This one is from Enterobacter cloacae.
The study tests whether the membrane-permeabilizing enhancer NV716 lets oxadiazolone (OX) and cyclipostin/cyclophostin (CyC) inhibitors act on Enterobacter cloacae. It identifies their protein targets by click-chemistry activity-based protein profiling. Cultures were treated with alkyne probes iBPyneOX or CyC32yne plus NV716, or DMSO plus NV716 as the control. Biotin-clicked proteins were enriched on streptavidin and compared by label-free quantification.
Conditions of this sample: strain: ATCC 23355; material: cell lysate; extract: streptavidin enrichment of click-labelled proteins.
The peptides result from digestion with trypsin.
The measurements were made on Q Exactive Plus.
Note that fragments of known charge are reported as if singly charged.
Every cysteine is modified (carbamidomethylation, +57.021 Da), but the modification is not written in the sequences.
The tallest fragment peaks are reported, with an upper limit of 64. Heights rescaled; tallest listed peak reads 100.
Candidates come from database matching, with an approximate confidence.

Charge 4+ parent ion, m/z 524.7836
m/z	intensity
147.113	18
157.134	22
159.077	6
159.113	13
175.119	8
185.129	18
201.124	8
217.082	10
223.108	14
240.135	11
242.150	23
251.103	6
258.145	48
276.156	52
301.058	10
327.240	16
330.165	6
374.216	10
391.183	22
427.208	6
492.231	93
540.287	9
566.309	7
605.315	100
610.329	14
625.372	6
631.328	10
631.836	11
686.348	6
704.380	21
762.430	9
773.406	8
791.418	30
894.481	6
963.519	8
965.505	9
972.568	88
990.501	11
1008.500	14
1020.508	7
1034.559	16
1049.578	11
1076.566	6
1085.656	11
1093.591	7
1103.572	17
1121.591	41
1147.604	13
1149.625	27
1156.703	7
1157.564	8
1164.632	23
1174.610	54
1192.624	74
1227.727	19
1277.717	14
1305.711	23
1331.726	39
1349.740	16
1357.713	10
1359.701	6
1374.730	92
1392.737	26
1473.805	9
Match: IAGIYK(carb)HHASAISVLTDEK
How sure: fairly high
Modifications: carbamylation on K6; Formula: C93H150N26O29; Calculated mass: 2095.1062 Da; Share of listed intensity explained: 65%; Bonds covered: 13 of 18; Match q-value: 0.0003; Observed mass: 2095.105 Da; Order not shown by the fragments: I1-A2, I4-H8
Fragment assignments:
147.113 → y1
276.156 → y2
391.183 → y3
492.231 → y4
605.315 → y5
704.380 → y6
791.418 → y7
185.129 → b2
242.150 → b3
963.519 → b8
1034.559 → b9
1121.591 → b10
1192.624 → b11
1305.711 → b12
1392.737 → b13
258.145 → y2-H2O
773.406 → y7-H2O
1103.572 → b10-H2O
1174.610 → b11-H2O
1374.730 → b13-H2O
1473.805 → b14-H2O
157.134 → a2
1093.591 → a10
1164.632 → a11
1277.717 → a12
159.077 → AS internal
201.124 → IS internal
217.082 → TD internal
330.165 → LTD internal